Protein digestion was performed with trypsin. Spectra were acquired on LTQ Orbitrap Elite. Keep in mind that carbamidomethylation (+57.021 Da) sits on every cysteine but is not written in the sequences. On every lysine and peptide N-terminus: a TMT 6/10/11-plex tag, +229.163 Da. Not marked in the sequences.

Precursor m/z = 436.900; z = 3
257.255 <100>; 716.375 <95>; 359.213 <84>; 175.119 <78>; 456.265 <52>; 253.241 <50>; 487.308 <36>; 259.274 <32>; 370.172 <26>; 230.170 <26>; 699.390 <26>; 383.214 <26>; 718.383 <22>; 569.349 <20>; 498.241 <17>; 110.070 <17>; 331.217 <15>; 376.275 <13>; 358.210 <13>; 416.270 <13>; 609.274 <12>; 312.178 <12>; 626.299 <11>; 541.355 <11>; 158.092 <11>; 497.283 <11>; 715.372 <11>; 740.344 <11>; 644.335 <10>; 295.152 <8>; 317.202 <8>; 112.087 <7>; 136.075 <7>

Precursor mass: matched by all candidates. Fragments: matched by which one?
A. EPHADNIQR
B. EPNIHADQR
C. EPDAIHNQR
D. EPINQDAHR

Candidate D. Matched fragment ions of the b and y series: 4 for A, 4 for B, 3 for C and 9 for D.

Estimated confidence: 0.99
Fragment matches: 359.213 b1+; 175.119 y1+; 456.265 b2+; 230.170 intact tag; 383.214 y3+; 569.349 b3+; 498.241 y4+; 110.070 imm. H; 331.217 a1+; 609.274 y5-NH3+; 312.178 y2+; 626.299 y5+; 541.355 a3+; 158.092 y1-NH3+; 740.344 y6+; 295.152 y2-NH3+; 112.087 imm. R-NH3